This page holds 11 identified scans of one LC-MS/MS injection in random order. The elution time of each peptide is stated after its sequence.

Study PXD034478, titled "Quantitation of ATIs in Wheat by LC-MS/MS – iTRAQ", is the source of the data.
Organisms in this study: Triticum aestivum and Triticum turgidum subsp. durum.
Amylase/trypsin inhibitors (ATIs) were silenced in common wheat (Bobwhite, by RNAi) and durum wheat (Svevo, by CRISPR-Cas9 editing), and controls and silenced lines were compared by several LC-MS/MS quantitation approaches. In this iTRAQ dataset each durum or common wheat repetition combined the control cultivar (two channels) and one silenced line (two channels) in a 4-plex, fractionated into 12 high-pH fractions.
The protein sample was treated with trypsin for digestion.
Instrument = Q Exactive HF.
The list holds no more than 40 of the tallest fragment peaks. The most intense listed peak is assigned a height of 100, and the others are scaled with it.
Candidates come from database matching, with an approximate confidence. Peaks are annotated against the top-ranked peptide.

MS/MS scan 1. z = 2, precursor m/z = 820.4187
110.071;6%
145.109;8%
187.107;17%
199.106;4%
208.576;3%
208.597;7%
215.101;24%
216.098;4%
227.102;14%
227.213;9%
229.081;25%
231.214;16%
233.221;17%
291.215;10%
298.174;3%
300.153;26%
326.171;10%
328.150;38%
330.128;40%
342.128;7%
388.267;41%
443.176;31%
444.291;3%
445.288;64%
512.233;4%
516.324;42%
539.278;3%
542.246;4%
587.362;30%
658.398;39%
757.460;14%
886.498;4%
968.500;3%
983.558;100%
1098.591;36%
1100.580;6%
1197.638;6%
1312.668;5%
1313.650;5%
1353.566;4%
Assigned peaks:
291.215 y1 +K[+144.1021]
388.267 y2 +P
445.288 y3 +G
516.324 y4 +A
587.362 y5 +A
658.398 y6 +A
757.460 y7 +V
886.498 y8 +E
983.558 y9 +P
1098.591 y10 +D
1312.668 y12 +DV
229.081 b2 +[+42.0106]-AD
328.150 b3 +V
443.176 b4 +D
542.246 b5 +V
300.153 a3
187.107 int DV-CO
199.106 int PE-CO
215.101 int DV
227.102 int PE
326.171 int PEV
330.128 int DVD
342.128 int DPE
539.278 int PEVAAA
145.109 cleaved tag
Candidates, best first:
* [+42.0106]-ADVDVDPEVAAAGPK[+144.1021] - 99%
Eluted at 45.7 min

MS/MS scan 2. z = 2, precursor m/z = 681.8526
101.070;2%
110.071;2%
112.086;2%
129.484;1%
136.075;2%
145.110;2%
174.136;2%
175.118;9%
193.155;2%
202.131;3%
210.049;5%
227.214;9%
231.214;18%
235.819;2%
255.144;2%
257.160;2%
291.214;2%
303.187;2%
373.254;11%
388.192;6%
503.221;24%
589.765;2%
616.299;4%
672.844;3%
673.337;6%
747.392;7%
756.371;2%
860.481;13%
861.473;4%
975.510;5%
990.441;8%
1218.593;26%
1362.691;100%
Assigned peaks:
175.118 y1 +R
373.254 y3 +VV
747.392 y7
860.481 y8 +I
975.510 y9 +D
202.131 b1 +[+144.1021]-G
388.192 b3 +GE
503.221 b4 +D
616.299 b5 +I
673.337 b6 +G
990.441 b9 +TTD
257.160 y2-NH3
756.371 b7-H2O
174.136 a1
672.844 precursor-H2O 2+
1362.691 precursor
112.086 R-NH3 immonium
145.110 cleaved tag
Candidates, best first:
* [+144.1021]-GGEDIGTTDVVR - 99%
Eluted at 21.8 min

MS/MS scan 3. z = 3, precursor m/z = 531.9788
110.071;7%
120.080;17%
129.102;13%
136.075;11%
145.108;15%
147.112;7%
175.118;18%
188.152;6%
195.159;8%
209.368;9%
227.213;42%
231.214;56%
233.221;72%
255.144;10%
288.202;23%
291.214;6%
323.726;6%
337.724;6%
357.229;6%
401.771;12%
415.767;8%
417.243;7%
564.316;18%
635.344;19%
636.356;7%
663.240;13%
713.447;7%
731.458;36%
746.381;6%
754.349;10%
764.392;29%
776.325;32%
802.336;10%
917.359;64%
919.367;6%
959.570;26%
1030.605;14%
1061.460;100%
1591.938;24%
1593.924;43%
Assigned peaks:
175.118 y1 +R
288.202 y2 +I
417.243 y3 +E
564.316 y4 +F
635.344 y5 +A
764.392 y6 +E
337.724 b4 2+
731.458 b5 +G
415.767 b6 2+ +V
959.570 b7 +E
1030.605 b8 +A
746.381 y6-H2O
713.447 b5-H2O
357.229 b5-H2O 2+
120.080 F immonium
145.108 cleaved tag
Candidates, best first:
* [+144.1021]-K[+144.1021]IGSGVEAFEIR - 99%
Eluted at 33.5 min

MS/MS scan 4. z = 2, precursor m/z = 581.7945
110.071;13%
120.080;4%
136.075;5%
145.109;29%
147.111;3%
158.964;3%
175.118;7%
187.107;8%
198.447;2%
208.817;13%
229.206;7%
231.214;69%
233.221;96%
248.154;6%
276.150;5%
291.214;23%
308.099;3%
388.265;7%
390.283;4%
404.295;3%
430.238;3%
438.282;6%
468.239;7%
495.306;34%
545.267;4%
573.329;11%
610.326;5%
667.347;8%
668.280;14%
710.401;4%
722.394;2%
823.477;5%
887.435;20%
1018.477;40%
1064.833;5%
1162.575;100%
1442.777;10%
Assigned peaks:
291.214 y1 +K[+144.1021]
438.282 y2 +F
495.306 y3 +G
610.326 y4 +D
667.347 y5 +G
887.435 y7 +GY
276.150 b1 +[+144.1021]-M
668.280 b5
248.154 a1
468.239 a3
1162.575 precursor
120.080 F immonium
136.075 Y immonium
145.109 cleaved tag
Candidates, best first:
* [+144.1021]-MGYGDGFK[+144.1021] - 99%
Eluted at 24.5 min

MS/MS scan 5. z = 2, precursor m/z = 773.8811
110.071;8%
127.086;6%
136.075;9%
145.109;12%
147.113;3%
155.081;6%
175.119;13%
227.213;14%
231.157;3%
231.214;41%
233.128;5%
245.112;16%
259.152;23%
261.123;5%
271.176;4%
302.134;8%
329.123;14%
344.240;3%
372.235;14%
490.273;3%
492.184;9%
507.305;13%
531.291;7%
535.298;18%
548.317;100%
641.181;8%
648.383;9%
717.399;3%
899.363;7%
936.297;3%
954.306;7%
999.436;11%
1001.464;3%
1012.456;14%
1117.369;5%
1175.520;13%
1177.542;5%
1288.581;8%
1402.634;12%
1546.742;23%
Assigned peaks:
175.119 y1 +R
548.317 y4 +PYL
1012.456 y8
1175.520 y9 +Y
259.152 b1 +[+144.1021]-N
372.235 b2 +L
535.298 b3 +Y
648.383 b4 +L
999.436 b7 +SC[+45.9877]D
271.176 y2-NH3
531.291 y4-NH3
717.399 b5-H2O
231.157 a1
344.240 a2
507.305 a3
1546.742 precursor
233.128 int PY-CO
261.123 int PY
136.075 Y immonium
145.109 cleaved tag
Candidates, best first:
* [+144.1021]-NLYLSC[+45.9877]DPYLR - 99%
Eluted at 64.8 min

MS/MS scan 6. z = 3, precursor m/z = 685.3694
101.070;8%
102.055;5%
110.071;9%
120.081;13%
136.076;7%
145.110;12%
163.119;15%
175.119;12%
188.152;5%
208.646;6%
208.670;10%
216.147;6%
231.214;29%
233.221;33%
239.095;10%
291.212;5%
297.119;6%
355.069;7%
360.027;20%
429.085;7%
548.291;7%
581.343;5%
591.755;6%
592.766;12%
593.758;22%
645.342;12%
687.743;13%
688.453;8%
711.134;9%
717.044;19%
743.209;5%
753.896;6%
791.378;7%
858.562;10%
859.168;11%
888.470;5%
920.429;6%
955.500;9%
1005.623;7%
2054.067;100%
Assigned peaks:
175.119 y1 +R
688.453 y5
858.562 y7 +GI
1005.623 y8 +F
753.896 y12 2+
216.147 b1 +[+144.1021]-A
548.291 b4 +FNA
791.378 b6 +QD
920.429 b7 +E
188.152 a1
101.070 Q immonium
102.055 E immonium
120.081 F immonium
145.110 cleaved tag
Candidates, best first:
* [+144.1021]-AFNAQDEEFGIAGLK[+144.1021]R - 99%
Eluted at 43.4 min

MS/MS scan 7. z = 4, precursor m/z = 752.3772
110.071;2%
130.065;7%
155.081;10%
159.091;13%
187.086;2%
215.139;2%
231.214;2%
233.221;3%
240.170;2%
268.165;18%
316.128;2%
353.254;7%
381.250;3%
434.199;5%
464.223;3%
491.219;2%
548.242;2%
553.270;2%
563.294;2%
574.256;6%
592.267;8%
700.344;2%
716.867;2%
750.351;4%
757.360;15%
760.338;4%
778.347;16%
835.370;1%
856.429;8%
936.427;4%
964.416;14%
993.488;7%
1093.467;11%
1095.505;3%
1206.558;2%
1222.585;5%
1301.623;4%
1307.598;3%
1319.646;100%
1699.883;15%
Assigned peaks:
553.270 y5
700.344 y6 +F
757.360 y7 +G
856.429 y8 +V
993.488 y9 +H
1222.585 y12 +GAT
1319.646 y13 +P
716.867 y14 2+ +I
1699.883 y17 +PGL
434.199 b3 +[+144.1021]-SSD
491.219 b4 +G
592.267 b5 +T
778.347 b6 +W
964.416 b7 +W
1093.467 b8 +E
1206.558 b9 +L
1307.598 b10 +T
1301.623 y13-H2O
574.256 b5-H2O
760.338 b6-H2O
750.351 a6
936.427 a7
155.081 int PG
215.139 int LT
268.165 int PGL
316.128 int WE
381.250 int PGLI
464.223 int PGATH
563.294 int PGATHV
110.071 H immonium
159.091 W immonium
Candidates, best first:
* [+144.1021]-SSDGTWWELTPGLIPGATHVGFGGTYR - 99%
Eluted at 73.1 min

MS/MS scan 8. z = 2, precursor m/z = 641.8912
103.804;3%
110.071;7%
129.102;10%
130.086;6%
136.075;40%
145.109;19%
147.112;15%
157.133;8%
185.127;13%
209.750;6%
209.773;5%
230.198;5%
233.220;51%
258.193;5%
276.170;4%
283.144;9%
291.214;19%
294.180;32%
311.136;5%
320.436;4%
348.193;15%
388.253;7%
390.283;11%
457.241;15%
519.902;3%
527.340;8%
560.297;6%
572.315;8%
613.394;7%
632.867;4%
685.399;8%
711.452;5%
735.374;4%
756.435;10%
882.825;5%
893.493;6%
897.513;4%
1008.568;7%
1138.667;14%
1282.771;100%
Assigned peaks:
291.214 y1 +K[+144.1021]
390.283 y2 +V
527.340 y3 +H
258.193 b1 +[+144.1021]-L
572.315 b4 +QGE
685.399 b5 +I
756.435 b6 +A
893.493 b7 +H
230.198 a1
1282.771 precursor
110.071 H immonium
145.109 cleaved tag
Candidates, best first:
* [+144.1021]-LQGEIAHVK[+144.1021] - 99%
Eluted at 21.1 min

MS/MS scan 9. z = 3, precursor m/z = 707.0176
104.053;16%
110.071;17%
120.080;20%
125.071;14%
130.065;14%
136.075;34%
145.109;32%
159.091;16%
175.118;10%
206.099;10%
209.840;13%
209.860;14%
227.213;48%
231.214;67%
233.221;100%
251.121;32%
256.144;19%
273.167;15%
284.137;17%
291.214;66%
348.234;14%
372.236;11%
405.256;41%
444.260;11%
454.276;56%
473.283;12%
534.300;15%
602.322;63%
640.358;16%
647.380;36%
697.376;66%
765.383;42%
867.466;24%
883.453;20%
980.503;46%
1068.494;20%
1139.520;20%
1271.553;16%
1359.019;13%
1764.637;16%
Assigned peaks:
291.214 y1 +K[+144.1021]
454.276 y2 +Y
640.358 y3 +W
697.376 y4 +G
883.453 y5 +W
980.503 y6 +P
273.167 b1 +[+144.1021]-Q
372.236 b2 +V
473.283 b3 +T
602.322 b4 +E
765.383 b5 +Y
1068.494 b8 +TSD
1139.520 b9 +A
256.144 int PW-CO
284.137 int PW
136.075 Y immonium
159.091 W immonium
145.109 cleaved tag
Candidates, best first:
* [+144.1021]-QVTEYTSDAPWGWYK[+144.1021] - 99%
Eluted at 57.1 min

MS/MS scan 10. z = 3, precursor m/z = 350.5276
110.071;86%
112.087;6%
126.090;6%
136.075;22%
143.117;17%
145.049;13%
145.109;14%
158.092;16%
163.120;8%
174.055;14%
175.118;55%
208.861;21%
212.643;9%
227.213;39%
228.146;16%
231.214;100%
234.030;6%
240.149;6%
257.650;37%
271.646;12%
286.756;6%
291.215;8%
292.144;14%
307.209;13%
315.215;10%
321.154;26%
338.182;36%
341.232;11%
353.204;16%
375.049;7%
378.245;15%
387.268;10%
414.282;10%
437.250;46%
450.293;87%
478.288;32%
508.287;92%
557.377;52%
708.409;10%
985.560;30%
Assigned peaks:
175.118 y1 +R
338.182 y2 +Y
437.250 y3 +V
508.287 y4 +A
292.144 b1 +[+144.1021]-M[+15.9949]
271.646 b3 2+ +LH
158.092 y1-NH3
321.154 y2-NH3
341.232 b2-CH4SO
478.288 b3-CH4SO
110.071 H immonium
112.087 R-NH3 immonium
136.075 Y immonium
145.109 cleaved tag
Candidates, best first:
* [+144.1021]-M[+15.9949]LHAVYR - 99%
Eluted at 15.7 min

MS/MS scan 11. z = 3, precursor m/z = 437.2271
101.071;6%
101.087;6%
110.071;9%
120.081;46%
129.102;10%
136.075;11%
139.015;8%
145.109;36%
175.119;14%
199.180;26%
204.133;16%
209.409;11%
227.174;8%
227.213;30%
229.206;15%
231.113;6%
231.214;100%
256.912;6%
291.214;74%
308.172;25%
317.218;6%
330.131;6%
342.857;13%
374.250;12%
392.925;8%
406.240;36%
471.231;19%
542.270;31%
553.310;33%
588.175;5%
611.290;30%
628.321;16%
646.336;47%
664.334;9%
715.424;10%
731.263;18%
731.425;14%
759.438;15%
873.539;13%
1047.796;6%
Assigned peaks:
291.214 y1 +K[+144.1021]
406.240 y2 +D
553.310 y3 +F
308.172 b1 +[+144.1021]-Y
471.231 b2 +Y
542.270 b3 +A
664.334 y4-NH3
611.290 b4-H2O
101.071 Q immonium
120.081 F immonium
136.075 Y immonium
145.109 cleaved tag
Candidates, best first:
* [+144.1021]-YYASQFDK[+144.1021] - 99%
Eluted at 25.9 min